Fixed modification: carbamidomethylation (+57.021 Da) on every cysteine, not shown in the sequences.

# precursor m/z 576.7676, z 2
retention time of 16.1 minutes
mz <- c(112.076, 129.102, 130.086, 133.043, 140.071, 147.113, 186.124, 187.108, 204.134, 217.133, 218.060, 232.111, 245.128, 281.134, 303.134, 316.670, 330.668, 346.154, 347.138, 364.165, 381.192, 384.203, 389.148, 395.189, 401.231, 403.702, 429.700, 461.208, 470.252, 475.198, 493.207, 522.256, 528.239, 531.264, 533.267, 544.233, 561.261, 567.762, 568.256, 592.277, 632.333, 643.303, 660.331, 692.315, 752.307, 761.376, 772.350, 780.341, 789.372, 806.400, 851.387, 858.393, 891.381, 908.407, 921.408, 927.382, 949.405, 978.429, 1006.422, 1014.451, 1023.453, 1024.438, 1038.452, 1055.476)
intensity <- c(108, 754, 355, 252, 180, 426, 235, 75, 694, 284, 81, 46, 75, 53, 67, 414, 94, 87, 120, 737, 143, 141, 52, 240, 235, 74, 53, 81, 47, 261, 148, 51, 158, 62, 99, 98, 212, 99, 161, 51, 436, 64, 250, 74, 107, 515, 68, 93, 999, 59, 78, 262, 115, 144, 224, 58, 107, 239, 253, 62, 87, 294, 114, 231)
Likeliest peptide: PFRCVECGK (0.99)
Molecular formula: C48H77N15O14S2
Monoisotopic mass: 1151.5216 Da
Precursor mass error: -0.8 ppm
Stretches of unproven order: none
Assignments: 129.102 [y1-H2O], 130.086 [y1-NH3], 133.043 [imm(C(cam))], 147.113 [y1], 186.124 [y2-H2O], 187.108 [y2-NH3], 204.134 [y2], 217.133 [a2], 218.060 [CG internal], 245.128 [b2], 281.134 [b4^2+], 330.668 [b5^2+], 346.154 [y3-H2O], 347.138 [y3-NH3], 364.165 [y3], 384.203 [b3-NH3], 389.148 [CVE internal], 395.189 [b6^2+], 401.231 [b3], 475.198 [y4-H2O], 493.207 [y4], 528.239 [y8^2+], 533.267 [a4], 544.233 [b4-NH3], 561.261 [b4], 567.762 [precursor-H2O^2+], 568.256 [precursor-NH3^2+], 592.277 [y5], 632.333 [a5], 643.303 [b5-NH3], 660.331 [b5], 752.307 [y6], 761.376 [a6], 772.350 [b6-NH3], 789.372 [b6], 891.381 [y7-NH3], 908.407 [y7], 921.408 [a7], 949.405 [b7], 978.429 [a8], 1006.422 [b8], 1038.452 [y8-NH3], 1055.476 [y8]

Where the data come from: Sample conditions: run type: standard. Peptide fragmentation: HCD. Source: synthetic peptides.